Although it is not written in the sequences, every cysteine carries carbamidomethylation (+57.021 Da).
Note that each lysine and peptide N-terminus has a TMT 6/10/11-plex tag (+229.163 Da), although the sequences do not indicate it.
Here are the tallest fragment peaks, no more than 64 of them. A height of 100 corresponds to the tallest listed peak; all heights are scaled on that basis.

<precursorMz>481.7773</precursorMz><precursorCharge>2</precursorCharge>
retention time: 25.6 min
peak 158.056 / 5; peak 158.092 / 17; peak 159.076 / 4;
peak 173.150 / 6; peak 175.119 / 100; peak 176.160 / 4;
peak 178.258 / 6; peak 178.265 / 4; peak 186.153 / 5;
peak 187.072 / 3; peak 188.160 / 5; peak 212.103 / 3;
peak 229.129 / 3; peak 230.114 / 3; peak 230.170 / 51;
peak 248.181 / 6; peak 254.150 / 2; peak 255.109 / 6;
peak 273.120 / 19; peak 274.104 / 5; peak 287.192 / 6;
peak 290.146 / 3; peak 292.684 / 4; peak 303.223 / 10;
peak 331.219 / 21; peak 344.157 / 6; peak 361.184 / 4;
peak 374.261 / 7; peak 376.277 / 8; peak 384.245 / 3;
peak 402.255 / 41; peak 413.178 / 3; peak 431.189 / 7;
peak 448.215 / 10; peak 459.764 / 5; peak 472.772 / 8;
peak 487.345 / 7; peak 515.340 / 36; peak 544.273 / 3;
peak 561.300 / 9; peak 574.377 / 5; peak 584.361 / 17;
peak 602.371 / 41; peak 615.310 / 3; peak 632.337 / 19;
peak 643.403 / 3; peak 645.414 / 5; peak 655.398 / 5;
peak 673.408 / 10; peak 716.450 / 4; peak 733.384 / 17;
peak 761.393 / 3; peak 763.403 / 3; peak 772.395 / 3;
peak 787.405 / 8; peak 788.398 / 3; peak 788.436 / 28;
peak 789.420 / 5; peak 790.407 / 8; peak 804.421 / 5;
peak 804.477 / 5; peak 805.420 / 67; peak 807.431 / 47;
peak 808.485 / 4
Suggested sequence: TALSADR
Est. probability: 0.99
Could also be: n/a
Modifications: only the fixed ones | Calculated monoisotopic mass: 961.5395 Da | Intensity explained: 65% | Residues the ladder does not order: none
Fragment matches: 175.12 y1; 230.17 tag ion; 402.26 b2; 602.37 b4; 515.34 b3; 788.44 b6; 331.22 b1; 632.34 y6; 273.12 y2-NH3; 584.36 b4-H2O; 158.09 y1-NH3; 303.22 a1; 673.41 b5; 448.22 y4; 561.30 y5; 472.77 precursor-H2O²⁺; 487.35 a3; 431.19 y4-NH3; 374.26 a2; 344.16 y3-NH3; 655.40 b5-H2O; 574.38 a4; 645.41 a5; 274.10 internal-SAD; 159.08 internal-SA; 361.18 y3; 290.15 y2; 384.25 b2-H2O; 544.27 y5-NH3; 615.31 y6-NH3; 187.07 internal-AD

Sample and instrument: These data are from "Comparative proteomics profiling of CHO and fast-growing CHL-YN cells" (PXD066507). Taxon: Cricetulus griseus. Digestion protease: trypsin. Setup: Orbitrap Fusion Lumos, HCD.